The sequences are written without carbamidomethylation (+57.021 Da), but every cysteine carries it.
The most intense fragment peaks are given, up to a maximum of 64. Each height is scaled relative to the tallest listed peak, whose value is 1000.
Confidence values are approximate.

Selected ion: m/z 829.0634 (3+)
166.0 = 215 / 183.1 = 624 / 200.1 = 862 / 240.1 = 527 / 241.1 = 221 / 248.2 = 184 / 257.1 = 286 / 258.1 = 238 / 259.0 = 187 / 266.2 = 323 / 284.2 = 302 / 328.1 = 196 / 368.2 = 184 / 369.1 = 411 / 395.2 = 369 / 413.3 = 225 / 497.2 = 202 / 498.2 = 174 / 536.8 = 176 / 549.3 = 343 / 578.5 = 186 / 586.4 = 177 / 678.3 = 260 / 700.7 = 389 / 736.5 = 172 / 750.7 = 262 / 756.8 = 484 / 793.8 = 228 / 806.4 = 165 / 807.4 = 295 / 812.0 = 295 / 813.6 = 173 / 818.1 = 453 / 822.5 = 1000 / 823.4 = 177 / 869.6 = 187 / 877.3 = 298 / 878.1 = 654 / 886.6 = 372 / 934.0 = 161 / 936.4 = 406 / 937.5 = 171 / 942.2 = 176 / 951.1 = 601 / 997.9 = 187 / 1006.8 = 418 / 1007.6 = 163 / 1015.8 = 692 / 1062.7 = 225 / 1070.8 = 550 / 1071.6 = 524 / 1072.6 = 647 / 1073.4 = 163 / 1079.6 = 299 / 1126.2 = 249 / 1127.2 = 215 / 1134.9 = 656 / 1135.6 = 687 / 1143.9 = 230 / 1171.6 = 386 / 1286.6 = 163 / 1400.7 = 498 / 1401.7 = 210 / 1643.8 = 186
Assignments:
| m/z | ion |
|---|---|
| 284.2 | y2 |
| 413.3 | y3 |
| 549.3 | y4 |
| 678.3 | y5 |
| 807.4 | y6 |
| 936.4 | y7 |
| 1072.6 | y8 |
| 536.8 | y8++ |
| 1171.6 | y9 |
| 586.4 | y9++ |
| 1286.6 | y10 |
| 1400.7 | y11 |
| 700.7 | y11++ |
| 750.7 | y12++ |
| 793.8 | y13++ |
| 1643.8 | y14 |
| 822.5 | y14++ |
| 886.6 | y15++ |
| 951.1 | y16++ |
| 1015.8 | y17++ |
| 1079.6 | y18++ |
| 1143.9 | y19++ |
| 200.1 | b2 |
| 328.1 | b3 |
| 395.2 | y3-H2O |
| 813.6 | y14-H2O++ |
| 942.2 | y16-H2O++ |
| 183.1 | b2-NH3 |
| 937.5 | y7 iso1 |
| 1073.4 | y8 iso1 |
| 1401.7 | y11 iso1 |
Leading candidate: AQQQEEQGSVNDVK(+8)EEEK(+8)EEK(+8)
Confidence: 0.99
PTMs: a heavy SILAC label on K14, a heavy SILAC label on K18 and a heavy SILAC label on K21; Elemental formula: C81[13C]18H161N23[15N]6O44; Error: +0.2 ppm; Protein: Ribosomal biogenesis protein LAS1L (LAS1L, Q9Y4W2); Location: 552-572; Observed mass: 2484.168 Da; Order not shown by the fragments: A1-Q2, E20-K21

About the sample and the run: The material is from Homo sapiens. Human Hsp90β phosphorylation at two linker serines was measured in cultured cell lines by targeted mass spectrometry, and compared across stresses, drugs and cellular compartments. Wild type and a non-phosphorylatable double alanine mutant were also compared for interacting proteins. Mass spectrometer used: Orbitrap Fusion. Fragment tolerance: 0.5 m/z.